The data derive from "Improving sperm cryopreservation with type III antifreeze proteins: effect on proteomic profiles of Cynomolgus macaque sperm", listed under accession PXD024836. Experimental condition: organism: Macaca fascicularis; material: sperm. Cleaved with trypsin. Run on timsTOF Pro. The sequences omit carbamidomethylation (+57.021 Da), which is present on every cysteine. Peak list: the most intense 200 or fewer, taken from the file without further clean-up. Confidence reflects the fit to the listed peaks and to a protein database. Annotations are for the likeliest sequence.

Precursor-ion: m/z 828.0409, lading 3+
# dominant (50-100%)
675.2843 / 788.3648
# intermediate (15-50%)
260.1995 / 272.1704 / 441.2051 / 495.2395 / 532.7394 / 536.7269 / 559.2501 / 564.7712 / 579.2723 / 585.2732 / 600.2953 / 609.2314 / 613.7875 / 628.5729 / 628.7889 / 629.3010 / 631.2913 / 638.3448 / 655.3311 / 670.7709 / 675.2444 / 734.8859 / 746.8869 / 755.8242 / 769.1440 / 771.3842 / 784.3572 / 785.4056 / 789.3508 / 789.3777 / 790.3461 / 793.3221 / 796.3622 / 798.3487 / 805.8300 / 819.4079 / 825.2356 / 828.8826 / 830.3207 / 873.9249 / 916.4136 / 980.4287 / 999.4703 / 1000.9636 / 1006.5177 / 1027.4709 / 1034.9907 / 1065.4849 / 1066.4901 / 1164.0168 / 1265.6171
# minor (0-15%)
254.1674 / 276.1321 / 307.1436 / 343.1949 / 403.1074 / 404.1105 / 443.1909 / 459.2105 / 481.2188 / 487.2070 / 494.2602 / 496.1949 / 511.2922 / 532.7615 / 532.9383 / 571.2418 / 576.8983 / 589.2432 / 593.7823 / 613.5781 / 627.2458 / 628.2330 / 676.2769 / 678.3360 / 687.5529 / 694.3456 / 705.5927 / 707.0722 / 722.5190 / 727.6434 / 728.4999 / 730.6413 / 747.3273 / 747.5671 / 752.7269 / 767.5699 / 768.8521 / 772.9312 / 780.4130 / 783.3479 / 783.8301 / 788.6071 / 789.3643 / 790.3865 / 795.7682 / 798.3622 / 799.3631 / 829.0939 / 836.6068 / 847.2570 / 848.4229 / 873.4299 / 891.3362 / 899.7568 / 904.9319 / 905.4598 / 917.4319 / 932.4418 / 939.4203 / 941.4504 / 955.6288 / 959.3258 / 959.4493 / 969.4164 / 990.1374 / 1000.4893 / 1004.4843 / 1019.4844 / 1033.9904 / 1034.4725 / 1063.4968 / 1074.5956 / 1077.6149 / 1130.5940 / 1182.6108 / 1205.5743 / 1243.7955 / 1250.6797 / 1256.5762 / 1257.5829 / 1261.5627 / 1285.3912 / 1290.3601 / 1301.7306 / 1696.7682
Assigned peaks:
272.17 → y2+
675.28 → y5+
788.36 → y6+
916.41 → y7+
1063.50 → y8+
613.79 → y9++
1033.99 → y17++
487.21 → b5+
600.30 → b6+
1256.58 → b12+
628.79 → b12++
783.35 → y13-NH3++
939.42 → b9-H2O+
789.36 → y6+ 13C
1257.58 → b12+ 13C
Best hit: SAEQAIYHGIDAYFQLCQDPR
Chance of being right: 90%
Modifications: only the fixed ones | Monoisotopic mass: 2481.1383 Da | Intensity explained: 19% | Cleavages seen: 9 of 20 | Measured neutral mass: 2481.101 Da | Stretches of unproven order: S1-Q4, Y7-A12, C17-D19, P20-R21